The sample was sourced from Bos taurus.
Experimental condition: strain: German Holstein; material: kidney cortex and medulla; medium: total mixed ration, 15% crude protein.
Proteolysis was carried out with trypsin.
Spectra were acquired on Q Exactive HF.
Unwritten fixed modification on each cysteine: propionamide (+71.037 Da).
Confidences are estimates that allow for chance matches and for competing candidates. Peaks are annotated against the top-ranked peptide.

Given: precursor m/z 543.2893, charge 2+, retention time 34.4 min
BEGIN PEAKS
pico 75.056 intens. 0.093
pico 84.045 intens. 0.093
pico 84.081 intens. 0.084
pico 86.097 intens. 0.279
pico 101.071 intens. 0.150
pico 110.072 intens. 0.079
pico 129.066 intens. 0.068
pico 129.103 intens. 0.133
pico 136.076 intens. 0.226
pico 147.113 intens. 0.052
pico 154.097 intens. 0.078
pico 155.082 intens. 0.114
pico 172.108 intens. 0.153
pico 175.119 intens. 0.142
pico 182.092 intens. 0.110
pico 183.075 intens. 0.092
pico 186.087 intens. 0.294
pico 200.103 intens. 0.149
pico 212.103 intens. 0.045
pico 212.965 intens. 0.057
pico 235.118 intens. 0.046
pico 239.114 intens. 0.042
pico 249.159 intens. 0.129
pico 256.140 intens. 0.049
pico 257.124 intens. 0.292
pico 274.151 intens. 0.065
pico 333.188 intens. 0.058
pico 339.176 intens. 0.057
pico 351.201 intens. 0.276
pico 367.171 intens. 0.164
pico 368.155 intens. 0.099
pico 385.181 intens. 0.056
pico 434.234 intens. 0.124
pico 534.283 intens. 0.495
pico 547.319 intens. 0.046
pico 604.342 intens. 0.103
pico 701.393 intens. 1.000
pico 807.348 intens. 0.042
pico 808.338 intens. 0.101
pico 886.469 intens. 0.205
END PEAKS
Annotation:
175.119  y1 +R
333.188  y3 +SA
434.234  y4 +T
547.319  y5 +L
604.342  y6 +G
701.393  y7 +P
351.201  y7^2
886.469  y9 +GQ
200.103  b2 +QA
257.124  b3 +G
385.181  b4 +Q
182.092  b2-H2O
183.075  b2-NH3
239.114  b3-H2O
367.171  b4-H2O
368.155  b4-NH3
101.071  a1
172.108  a2
534.283  parent-H2O^2
129.066  internal AG
155.082  internal PG
186.087  internal GQ
84.045  Imm-Q-NH3
86.097  Imm-L/I
Likeliest peptide: QAGQPGLTSAR - firm, 99%
Molecular formula: C44H76N16O16 | Calculated mass: 1084.5625 Da | Cleavages seen: 8 of 10 | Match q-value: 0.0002 | Protein match: 11-beta-hydroxysteroid dehydrogenase type 2 (HSD11B2, O77667) | Species: Bos taurus | Measured neutral mass: 1084.564 Da